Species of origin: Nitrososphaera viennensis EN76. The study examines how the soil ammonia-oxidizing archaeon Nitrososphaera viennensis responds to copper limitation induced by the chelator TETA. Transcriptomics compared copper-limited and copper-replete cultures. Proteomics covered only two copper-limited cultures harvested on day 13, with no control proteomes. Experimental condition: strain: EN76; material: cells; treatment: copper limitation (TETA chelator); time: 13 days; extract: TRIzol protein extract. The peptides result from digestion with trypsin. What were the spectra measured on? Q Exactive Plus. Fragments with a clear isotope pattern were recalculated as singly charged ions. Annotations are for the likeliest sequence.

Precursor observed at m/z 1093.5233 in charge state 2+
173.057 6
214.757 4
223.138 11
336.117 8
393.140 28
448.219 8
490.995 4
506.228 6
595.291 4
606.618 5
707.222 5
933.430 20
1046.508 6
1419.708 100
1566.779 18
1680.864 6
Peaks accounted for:
ion	m/z
y12	1419.708
b3	393.140
y8	933.430
y13	1566.779
b2	336.117
internal-YGLN	448.219
b1	173.057
b4	506.228
y9	1046.508
Proposed peptides:
  (+43.01)-EYGLNFPYLIDESQDIAR (40%)
Observed mass: 2185.032 Da